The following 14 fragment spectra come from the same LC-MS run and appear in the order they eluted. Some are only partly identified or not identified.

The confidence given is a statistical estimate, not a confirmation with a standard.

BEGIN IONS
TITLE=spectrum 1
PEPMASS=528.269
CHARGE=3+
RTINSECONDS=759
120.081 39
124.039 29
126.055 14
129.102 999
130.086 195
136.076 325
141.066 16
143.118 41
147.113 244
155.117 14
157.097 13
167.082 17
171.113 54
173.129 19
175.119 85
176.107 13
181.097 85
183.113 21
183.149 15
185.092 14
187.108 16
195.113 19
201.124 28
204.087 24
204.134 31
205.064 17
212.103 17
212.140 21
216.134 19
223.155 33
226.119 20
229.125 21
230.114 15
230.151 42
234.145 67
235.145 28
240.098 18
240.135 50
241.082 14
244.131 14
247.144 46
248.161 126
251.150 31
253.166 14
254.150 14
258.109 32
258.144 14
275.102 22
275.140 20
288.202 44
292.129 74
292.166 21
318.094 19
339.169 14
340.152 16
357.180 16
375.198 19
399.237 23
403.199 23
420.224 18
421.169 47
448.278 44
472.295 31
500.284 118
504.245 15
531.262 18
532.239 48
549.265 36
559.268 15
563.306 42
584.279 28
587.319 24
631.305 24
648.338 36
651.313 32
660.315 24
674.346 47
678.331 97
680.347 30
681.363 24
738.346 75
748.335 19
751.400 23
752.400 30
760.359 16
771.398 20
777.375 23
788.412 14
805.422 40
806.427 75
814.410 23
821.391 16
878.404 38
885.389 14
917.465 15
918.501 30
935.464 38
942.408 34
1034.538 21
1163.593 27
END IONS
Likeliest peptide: no peptide assigned

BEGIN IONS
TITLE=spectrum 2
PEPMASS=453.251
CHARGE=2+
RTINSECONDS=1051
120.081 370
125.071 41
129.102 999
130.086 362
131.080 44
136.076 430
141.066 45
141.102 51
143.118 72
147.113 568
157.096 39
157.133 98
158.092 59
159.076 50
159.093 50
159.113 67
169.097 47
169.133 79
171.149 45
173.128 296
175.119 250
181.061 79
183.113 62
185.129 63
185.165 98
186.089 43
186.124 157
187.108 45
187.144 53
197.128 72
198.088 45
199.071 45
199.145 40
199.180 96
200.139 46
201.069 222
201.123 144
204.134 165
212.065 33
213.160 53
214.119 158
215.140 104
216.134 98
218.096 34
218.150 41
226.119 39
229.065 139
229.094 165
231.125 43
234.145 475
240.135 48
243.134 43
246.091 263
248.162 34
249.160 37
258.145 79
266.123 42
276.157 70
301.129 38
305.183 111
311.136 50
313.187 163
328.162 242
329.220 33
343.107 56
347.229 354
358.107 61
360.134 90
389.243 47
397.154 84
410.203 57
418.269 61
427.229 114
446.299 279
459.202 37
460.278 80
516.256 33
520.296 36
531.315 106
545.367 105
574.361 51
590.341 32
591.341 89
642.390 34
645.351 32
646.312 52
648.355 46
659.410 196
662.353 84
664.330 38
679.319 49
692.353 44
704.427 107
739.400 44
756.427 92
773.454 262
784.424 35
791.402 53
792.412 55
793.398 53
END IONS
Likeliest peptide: none found

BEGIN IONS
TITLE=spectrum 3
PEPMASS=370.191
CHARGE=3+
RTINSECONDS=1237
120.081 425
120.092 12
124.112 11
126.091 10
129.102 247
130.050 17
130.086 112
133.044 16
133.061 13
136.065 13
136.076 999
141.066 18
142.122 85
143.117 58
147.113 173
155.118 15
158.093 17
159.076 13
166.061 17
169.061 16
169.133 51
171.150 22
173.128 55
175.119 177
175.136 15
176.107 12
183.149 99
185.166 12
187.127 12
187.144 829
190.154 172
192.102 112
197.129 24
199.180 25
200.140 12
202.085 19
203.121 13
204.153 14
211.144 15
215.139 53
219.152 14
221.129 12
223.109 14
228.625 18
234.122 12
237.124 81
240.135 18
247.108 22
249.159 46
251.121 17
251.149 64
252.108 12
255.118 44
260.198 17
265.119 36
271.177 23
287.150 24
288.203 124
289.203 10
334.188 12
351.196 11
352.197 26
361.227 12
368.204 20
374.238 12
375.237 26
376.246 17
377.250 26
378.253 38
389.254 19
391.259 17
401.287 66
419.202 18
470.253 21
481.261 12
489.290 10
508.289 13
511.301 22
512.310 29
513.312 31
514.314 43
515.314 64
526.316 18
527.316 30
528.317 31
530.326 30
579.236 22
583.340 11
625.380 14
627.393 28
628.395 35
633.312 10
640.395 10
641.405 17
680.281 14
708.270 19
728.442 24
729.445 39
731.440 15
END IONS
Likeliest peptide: FRDC(cam)ELLR
Assignment confidence: 0.75
Could also be: anything else (prob. 0.25)
Marked peaks:
| m/z | ion |
|---|---|
| 120.081 | immonium F |
| 175.119 | y1 |
| 288.203 | y2 |
| 401.287 | y3 |
| 513.312 | y4-NH3 |
| 530.326 | y4 |
| 512.310 | y4-H2O |
| 287.150 | b2-NH3 |
| 271.177 | y2-NH3 |
| 579.236 | b4 |
| 708.270 | b5 |
| 419.202 | b3 |
| 158.093 | y1-NH3 |
| 133.044 | immonium C(cam) |
| 680.281 | a5 |

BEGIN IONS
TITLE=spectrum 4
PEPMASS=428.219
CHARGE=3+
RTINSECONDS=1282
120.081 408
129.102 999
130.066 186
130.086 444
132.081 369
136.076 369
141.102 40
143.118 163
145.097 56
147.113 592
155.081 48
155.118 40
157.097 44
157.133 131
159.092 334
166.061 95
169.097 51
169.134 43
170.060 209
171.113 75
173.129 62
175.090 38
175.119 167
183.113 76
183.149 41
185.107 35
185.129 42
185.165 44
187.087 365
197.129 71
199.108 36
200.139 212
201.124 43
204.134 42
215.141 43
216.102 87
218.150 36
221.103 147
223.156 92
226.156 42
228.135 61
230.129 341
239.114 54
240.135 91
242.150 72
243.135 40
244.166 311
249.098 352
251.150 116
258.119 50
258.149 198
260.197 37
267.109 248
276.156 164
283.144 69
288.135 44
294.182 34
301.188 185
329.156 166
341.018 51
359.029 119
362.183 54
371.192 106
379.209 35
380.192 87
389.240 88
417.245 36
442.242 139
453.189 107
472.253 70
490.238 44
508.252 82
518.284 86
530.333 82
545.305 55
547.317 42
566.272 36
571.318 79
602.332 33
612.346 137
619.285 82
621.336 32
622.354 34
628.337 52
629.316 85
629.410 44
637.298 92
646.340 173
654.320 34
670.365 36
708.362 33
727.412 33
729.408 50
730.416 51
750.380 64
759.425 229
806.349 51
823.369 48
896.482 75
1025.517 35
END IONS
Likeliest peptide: HELWQEELAK
Assignment confidence: 0.75
Could also be: anything else (prob. 0.25)
Marked peaks:
| m/z | ion |
|---|---|
| 129.102 | y1-H2O |
| 147.113 | y1 |
| 130.086 | y1-NH3 |
| 249.098 | b2-H2O |
| 159.092 | immonium W |
| 267.109 | b2 |
| 200.139 | y2-H2O |
| 380.192 | b3 |
| 239.114 | a2 |
| 362.183 | b3-H2O |
| 806.349 | b6-NH3 |
| 823.369 | b6 |
| 201.124 | y2-NH3 |
| 566.272 | b4 |
| 218.150 | y2 |

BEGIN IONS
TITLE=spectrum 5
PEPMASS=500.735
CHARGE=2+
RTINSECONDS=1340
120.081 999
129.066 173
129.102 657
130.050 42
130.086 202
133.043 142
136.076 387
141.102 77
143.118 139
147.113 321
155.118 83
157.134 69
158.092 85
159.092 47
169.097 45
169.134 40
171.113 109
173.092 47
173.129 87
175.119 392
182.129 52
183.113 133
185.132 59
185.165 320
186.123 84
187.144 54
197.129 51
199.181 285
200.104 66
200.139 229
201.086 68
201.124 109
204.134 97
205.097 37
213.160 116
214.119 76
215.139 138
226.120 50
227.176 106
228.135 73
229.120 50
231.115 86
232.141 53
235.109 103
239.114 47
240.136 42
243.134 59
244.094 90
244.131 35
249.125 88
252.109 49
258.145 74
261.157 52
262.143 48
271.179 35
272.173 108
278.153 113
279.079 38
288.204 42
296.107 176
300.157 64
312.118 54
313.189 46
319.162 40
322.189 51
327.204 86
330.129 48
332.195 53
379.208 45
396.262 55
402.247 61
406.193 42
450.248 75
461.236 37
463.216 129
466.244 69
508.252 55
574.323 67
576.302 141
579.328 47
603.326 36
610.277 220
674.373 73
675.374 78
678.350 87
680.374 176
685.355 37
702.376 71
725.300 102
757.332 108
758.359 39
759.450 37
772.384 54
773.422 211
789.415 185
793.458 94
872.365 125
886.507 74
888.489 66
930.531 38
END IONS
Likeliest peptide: unidentified

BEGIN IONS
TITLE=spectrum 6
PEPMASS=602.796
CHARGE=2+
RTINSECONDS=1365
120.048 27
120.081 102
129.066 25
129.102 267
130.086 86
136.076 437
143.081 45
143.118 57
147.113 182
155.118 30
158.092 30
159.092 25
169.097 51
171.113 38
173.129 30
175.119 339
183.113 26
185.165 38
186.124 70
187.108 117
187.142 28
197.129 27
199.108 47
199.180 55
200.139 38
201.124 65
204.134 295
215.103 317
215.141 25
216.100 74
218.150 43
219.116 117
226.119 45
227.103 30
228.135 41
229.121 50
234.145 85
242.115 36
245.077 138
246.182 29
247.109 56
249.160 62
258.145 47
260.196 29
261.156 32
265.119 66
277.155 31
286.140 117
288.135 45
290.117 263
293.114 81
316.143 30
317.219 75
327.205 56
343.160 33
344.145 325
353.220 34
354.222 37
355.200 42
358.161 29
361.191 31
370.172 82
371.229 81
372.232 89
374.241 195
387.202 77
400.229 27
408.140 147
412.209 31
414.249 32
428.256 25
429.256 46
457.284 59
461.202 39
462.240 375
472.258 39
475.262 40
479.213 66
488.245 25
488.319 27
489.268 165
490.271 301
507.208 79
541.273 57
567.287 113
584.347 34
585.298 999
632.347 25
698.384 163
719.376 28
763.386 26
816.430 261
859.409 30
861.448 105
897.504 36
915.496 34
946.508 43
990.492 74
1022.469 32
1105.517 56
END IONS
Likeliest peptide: no reliable match

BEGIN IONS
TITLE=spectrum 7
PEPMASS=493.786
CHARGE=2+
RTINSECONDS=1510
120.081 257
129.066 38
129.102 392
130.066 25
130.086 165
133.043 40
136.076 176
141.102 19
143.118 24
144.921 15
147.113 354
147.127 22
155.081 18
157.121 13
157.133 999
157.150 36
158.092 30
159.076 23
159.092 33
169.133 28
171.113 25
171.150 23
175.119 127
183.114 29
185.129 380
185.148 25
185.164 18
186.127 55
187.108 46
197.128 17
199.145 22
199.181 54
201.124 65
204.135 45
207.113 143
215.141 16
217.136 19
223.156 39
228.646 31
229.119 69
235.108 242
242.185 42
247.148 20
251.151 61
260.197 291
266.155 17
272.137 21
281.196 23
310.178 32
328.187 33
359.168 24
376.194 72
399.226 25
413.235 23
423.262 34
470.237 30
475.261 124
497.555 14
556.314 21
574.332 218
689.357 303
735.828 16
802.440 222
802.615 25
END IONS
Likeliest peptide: AIIDVVSNR
Assignment confidence: 0.95
Marked peaks:
| m/z | ion |
|---|---|
| 157.133 | a2 |
| 185.129 | b2 |
| 689.357 | y6 |
| 802.440 | y7 |
| 574.332 | y5 |
| 175.119 | y1 |
| 475.261 | y4 |
| 376.194 | y3 |
| 229.119 | int ID |
| 201.124 | int ID-CO |
| 187.108 | int VS |
| 328.187 | int IDV |
| 158.092 | y1-NH3 |
| 359.168 | y3-NH3 |
| 413.235 | b4 |
| 171.150 | int VV-CO |
| 199.145 | int VV |
| 272.137 | y2-NH3 |
| 556.314 | y5-H2O |

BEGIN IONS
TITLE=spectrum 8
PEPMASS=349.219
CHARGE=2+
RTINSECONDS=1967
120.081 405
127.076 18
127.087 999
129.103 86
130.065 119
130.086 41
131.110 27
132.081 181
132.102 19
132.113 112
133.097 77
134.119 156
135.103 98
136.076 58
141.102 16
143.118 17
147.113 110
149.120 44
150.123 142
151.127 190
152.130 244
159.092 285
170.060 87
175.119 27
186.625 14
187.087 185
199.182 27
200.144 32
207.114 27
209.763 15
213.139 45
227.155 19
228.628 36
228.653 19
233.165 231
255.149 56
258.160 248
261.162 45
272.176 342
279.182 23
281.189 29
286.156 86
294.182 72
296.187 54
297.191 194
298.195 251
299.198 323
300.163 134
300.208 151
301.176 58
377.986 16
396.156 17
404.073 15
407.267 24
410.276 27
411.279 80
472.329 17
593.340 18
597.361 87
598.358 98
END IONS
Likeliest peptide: no reliable match

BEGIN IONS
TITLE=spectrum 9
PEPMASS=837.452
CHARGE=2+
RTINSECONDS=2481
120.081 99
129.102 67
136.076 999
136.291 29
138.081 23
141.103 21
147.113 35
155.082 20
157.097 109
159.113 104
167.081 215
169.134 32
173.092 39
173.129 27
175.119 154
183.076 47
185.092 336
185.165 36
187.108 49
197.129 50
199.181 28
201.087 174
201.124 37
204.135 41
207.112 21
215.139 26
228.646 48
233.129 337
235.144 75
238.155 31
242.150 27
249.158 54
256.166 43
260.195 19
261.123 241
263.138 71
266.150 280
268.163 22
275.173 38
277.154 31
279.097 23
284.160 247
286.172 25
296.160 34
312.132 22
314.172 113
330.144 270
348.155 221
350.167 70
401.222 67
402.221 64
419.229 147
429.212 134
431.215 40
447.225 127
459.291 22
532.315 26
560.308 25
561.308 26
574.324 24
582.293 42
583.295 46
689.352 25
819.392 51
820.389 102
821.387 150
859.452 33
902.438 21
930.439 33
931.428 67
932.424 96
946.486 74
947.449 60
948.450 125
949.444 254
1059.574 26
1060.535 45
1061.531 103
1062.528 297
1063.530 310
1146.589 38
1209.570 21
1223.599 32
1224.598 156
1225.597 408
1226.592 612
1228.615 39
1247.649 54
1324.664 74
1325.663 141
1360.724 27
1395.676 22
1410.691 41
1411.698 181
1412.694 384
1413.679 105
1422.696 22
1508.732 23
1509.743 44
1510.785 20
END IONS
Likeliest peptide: not identified

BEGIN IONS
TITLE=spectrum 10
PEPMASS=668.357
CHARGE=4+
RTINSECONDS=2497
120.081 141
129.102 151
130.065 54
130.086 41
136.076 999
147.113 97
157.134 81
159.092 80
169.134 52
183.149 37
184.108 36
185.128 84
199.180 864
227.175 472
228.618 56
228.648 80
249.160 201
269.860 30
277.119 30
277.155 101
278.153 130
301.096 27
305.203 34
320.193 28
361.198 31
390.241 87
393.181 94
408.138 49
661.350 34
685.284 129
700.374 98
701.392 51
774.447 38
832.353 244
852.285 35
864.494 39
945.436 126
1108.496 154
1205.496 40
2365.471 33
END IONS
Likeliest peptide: unknown
Part of the spectrum fits: ILYLFYEDMK (2+), giving y1 147.113, b2 227.175, y2 278.153, b3 390.241, y3 393.181, y5 685.284, y6 832.353, y7 945.436, y8 1108.496

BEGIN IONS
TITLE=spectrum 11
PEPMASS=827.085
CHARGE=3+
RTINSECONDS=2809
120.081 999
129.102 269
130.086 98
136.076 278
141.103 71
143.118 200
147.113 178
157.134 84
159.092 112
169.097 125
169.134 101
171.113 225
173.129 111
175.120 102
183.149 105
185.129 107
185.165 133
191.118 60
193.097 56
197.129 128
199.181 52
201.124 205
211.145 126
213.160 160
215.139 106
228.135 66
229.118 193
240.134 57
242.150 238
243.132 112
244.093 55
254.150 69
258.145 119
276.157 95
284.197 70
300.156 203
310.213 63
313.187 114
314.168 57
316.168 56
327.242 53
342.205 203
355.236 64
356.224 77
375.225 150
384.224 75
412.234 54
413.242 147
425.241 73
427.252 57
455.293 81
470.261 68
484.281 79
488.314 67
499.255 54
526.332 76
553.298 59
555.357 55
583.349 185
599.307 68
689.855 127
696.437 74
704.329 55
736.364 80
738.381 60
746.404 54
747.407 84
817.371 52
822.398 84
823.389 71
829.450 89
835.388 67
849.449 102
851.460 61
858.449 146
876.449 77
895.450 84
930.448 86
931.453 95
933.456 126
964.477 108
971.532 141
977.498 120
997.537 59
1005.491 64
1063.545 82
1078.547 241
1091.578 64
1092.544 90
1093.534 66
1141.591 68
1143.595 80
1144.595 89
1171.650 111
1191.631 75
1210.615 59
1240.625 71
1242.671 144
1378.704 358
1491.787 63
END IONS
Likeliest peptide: none found

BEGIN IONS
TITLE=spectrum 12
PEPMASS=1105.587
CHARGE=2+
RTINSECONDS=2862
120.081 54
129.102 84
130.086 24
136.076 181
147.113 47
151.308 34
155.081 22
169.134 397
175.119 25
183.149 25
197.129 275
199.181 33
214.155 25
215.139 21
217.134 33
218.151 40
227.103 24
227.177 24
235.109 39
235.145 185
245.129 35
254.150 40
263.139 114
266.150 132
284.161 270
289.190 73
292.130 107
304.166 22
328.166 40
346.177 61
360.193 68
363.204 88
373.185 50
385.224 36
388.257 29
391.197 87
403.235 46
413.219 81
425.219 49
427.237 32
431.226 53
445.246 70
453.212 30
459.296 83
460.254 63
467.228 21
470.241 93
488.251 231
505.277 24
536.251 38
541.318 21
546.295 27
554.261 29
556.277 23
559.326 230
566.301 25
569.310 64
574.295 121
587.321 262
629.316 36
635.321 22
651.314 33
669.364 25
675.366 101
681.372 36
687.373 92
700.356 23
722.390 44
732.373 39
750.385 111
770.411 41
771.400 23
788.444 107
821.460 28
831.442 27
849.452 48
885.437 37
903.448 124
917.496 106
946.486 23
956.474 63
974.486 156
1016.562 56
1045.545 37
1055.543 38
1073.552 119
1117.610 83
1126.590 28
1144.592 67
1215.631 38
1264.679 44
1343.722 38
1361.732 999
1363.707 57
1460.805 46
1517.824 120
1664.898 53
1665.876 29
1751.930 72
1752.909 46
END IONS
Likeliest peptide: unidentified

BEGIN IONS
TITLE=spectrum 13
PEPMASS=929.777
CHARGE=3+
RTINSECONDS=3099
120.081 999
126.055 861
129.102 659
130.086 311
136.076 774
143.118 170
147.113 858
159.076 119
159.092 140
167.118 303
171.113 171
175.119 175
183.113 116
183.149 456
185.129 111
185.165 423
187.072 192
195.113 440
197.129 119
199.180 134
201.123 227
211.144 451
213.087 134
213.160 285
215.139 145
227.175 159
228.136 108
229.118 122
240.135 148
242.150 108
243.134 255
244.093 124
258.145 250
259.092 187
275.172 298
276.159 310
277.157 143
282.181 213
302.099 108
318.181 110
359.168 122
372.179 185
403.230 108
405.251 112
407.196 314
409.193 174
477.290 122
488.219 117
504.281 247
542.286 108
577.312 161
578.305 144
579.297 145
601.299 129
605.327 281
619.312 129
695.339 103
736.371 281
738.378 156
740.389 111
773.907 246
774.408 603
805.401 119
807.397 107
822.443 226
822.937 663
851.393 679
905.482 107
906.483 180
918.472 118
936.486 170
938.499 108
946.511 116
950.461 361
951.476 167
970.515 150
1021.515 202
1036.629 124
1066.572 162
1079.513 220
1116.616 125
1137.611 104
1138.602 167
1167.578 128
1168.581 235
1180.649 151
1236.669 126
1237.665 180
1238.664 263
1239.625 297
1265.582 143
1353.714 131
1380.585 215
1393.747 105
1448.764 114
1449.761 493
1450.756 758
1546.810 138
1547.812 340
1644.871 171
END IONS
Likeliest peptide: unidentified

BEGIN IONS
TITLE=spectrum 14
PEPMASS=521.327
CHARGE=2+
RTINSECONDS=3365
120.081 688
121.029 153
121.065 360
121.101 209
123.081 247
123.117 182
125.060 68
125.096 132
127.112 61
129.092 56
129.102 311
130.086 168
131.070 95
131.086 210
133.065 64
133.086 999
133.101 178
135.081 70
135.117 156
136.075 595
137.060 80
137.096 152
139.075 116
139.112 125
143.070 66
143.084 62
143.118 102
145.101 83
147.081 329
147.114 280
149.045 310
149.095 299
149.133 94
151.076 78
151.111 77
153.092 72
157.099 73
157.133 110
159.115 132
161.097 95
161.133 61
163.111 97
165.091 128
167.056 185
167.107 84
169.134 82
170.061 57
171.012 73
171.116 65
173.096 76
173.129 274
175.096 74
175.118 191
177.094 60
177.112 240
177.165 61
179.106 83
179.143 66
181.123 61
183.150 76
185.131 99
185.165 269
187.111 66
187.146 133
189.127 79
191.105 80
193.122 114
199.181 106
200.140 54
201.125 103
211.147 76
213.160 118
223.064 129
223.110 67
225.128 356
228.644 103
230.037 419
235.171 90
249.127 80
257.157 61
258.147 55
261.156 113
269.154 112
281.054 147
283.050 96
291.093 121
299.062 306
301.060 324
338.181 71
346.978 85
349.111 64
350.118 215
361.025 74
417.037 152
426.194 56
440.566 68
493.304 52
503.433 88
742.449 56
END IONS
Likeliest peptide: unidentified

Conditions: The biological material was derived from Gallus gallus. Sample details: material: enrichment culture cell pellet from caecal digesta; treatment: 13C-labelled myo-inositol, 1 mM; dose: 1 mM; time: 8 hour incubation; medium: anaerobic minimal medium, 39 °C. Digestion of the proteins employed trypsin. How were the spectra acquired? On Q Exactive HF, using HCD.